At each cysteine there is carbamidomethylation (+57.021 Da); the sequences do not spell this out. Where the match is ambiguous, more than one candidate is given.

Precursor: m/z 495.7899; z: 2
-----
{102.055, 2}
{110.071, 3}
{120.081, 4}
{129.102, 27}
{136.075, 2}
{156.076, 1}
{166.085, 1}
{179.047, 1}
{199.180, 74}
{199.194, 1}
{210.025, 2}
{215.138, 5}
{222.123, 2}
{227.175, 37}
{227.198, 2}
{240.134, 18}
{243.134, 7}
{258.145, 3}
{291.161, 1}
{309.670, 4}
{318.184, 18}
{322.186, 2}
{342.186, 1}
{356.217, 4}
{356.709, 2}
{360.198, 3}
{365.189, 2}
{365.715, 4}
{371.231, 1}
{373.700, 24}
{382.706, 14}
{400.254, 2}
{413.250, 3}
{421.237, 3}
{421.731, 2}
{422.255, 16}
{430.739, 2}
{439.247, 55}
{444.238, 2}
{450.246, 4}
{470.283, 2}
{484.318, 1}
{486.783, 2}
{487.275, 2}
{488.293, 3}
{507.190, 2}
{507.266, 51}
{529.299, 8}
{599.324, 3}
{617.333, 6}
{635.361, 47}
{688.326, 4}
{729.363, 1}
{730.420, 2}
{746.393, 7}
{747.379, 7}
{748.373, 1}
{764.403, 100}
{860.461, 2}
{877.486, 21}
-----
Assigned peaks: imm(E) 102.06, imm(F) 120.08, y1 166.09, a2 199.18, int. LE-CO 215.14, b2 227.18, int. EK-H2O 240.13, int. LE 243.13, int. EK 258.15, y5-NH3^2 309.67, y5^2 318.18, y2 322.19, int. GQR 342.19, b3 356.22, int. LEK 371.23, y6-H2O^2 373.70, y6^2 382.71, b7^2 413.25, y7^2 439.25, y3 450.25, int. KGQR 470.28, p-H2O^2 486.78, p-NH3^2 487.28, y4 507.27, y5 635.36, y6-H2O 746.39, y6-NH3 747.38, y6 764.40, y7-NH3 860.46, y7 877.49
Candidates: {"ILEKGQRF": "near certain"}
Mods: none
Bonds covered: 7 of 7
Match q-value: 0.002
From protein: Elongation factor Tu, mitochondrial (TUFM, P49411)
Location: 418-425
Species: Homo sapiens
Precursor neutral mass: 989.565 Da
Cleavage: one end was not made by the enzyme
Order not fixed by the main ion series: none

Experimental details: The specimen is from Homo sapiens. The sample: material: prefrontal cortex, sarkosyl-insoluble filament extract; clinical group: FTLD-TDP type C; extract: sarkosyl-insoluble, chymotrypsin digest; fraction: 2. The protein sample was treated with chymotrypsin for digestion. Recorded with HCD fragmentation (instrument: Q Exactive Plus).